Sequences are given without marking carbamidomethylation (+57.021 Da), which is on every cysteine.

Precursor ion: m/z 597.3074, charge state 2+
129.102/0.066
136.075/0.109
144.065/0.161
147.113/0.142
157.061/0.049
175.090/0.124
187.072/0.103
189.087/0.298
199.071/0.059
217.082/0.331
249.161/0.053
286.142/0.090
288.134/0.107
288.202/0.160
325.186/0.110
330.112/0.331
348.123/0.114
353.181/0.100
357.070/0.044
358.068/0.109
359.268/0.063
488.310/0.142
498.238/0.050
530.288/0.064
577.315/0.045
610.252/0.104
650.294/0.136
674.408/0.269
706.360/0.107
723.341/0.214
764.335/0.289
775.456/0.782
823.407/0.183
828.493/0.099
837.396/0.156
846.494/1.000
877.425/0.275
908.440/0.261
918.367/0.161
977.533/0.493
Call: DTMATSVELVK (99%)
Modifications: none | Calculated mass: 1192.6009 Da | Cleavages seen: 7 of 10 | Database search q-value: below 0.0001 | Neutral mass: 1192.600 Da
What each peak is:
147.113: y1 +K
359.268: y3 +LV
488.310: y4 +E
674.408: y6 +SV
775.456: y7 +T
846.494: y8 +A
977.533: y9 +M
217.082: b2 +DT
348.123: b3 +M
129.102: y1-H2O
199.071: b2-H2O
330.112: b3-H2O
189.087: a2

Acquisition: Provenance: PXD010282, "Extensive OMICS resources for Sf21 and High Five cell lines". Species in the dataset: Spodoptera frugiperda and Trichoplusia ni. Sample conditions: strain: High Five; material: cells; extract: tryptic peptides, high pH reversed-phase prefractionated; method: MaxQuant Andromeda peak list, HCD FTMS. Proteins were cut into peptides with trypsin. Multiply charged fragments may be listed at their singly charged m/z, since the data were charge-deconvoluted.